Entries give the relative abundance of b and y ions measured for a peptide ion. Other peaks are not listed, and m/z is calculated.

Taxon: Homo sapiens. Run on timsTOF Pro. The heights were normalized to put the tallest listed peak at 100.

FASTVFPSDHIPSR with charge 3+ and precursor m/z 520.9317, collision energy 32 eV
359.20 51 y3
454.73 96 y8++
528.27 48 y9++
609.35 100 y5
811.41 29 y7
908.46 63 y8

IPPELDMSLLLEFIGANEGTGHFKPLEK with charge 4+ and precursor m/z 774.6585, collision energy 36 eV
437.24 34 b4
449.76 63 y7++
486.29 33 y4
550.32 33 b5
557.31 51 y10++
614.39 29 y5
678.85 69 y12++
742.88 78 y14++
761.46 51 y6
796.39 58 b7
799.42 53 y15++
872.95 100 y16++
883.42 48 b8
937.48 32 y17++
955.54 13 y8
994.02 15 y18++
996.51 30 b9
1050.56 46 y19++
1056.58 48 y9
1109.59 28 b10
1168.09 97 b22++
1242.65 26 y11
1354.19 37 b25++
1484.75 44 y14

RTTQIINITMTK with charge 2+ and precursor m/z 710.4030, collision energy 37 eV
480.25 86 y4
487.26 100 b4
593.33 59 y5
600.35 58 b5
707.38 8 y6
713.43 47 b6
820.46 7 y7
827.47 63 b7
940.56 41 b8
1041.61 46 b9
1172.65 8 b10

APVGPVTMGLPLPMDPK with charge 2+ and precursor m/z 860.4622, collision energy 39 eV
325.19 75 b4
587.29 83 y5
622.36 63 b7
797.42 75 y7
923.50 27 b10
967.53 100 y9
1098.57 45 y10
1133.64 42 b12
1199.62 43 y11
1298.68 19 y12
1395.74 27 y13

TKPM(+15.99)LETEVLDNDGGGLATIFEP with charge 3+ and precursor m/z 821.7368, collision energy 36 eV
230.15 33 b2
245.11 100 y2
392.18 43 y3
579.81 66 b10++
587.32 51 b5
637.32 85 b11++
677.35 44 y6
790.43 46 y7
817.41 62 b7
837.39 9 b16++
847.46 16 y8
893.93 62 b17++
929.45 65 b18++
979.97 57 b19++
1036.51 82 b20++
1045.52 54 b9
1076.53 39 y11
1174.57 63 b22++
1502.70 52 b13

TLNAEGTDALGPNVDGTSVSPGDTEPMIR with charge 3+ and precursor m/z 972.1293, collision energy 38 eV
329.18 33 b3
400.22 48 b4
508.25 100 y9++
516.30 37 y4
551.76 69 y10++
723.85 49 y14++
746.39 26 y6
861.41 36 y7
873.39 45 b9
918.43 44 y8
936.44 37 y18++
964.95 45 y19++
986.48 42 b10
1015.49 41 y9
1043.50 37 b11
1057.02 11 y21++
1102.52 47 y10
1114.53 44 y22++
1201.59 41 y11